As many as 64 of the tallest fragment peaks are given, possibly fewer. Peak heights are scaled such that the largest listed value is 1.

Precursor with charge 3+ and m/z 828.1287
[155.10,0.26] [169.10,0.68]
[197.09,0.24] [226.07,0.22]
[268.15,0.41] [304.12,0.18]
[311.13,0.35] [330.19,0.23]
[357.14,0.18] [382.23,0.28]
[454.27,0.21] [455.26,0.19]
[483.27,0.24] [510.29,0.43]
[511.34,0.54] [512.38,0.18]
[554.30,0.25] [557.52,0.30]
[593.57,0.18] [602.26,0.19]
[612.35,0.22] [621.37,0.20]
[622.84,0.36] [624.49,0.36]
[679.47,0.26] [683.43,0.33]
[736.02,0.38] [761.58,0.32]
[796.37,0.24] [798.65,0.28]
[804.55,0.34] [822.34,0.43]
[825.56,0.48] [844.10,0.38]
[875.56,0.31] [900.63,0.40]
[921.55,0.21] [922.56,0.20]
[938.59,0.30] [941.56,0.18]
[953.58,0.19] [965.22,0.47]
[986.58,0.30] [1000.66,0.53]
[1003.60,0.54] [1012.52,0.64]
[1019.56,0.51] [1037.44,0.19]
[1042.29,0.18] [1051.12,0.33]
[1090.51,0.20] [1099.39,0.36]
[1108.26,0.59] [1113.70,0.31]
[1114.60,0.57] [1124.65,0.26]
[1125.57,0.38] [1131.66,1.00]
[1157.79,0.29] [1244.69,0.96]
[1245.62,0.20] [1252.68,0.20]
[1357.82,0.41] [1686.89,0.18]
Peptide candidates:
1. APVNTAELTDLLIQQNHIGSVIK(+8) (0.99)
Modified residues: a heavy SILAC label on K23
Chemical formula: C103[13C]6H184N28[15N]2O35
Mass error: -1.6 ppm
Bond coverage: 17 of 22
Species: Homo sapiens
Neutral mass: 2481.364 Da
Annotated peaks: 1131.66 is y10, 1244.69 is y11, 169.10 is b2, 1012.52 is b10, 1108.26 is y20(2+) or b21(2+), 1114.60 is y10-NH3, 1003.60 is y9, 511.34 is y5, 1000.66 is y18(2+), 965.22 is y17(2+), 822.34 is parent-H2O(3+), 1357.82 is y12, 268.15 is b3 or y2, 900.63 is y16(2+), 1125.57 is b11, 736.02 is y13(2+), 844.10 is y15(2+), 622.84 is y11(2+), 624.49 is y6, 804.55 is b15(2+), 683.43 is b7, 1051.12 is y19(2+), 761.58 is y7, 875.56 is y8, 986.58 is b18(2+) or y9-NH3, 1157.79 is y21(2+), 382.23 is b4, 155.10 is y1, 679.47 is y12(2+), 554.30 is b6, 483.27 is b5, 796.37 is b8, 454.27 is y4, 1245.62 is y11 M+1, 512.38 is y5 M+1, 1042.29 is y19-H2O(2+), 1686.89 is y15

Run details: This sample is of Homo sapiens origin. Sample details: strain: HEK293 Flp-In T-REx; material: whole cell lysate; medium: SILAC DMEM high glucose with 10% dialyzed FBS; time: 72 h after siRNA transfection; silac mix: TRABD siRNA versus non-targeting siRNA. The enzyme used for digestion was trypsin. The instrument in this experiment was Orbitrap Ascend; ions were fragmented by HCD. Fragment m/z values are accurate only to about 0.5.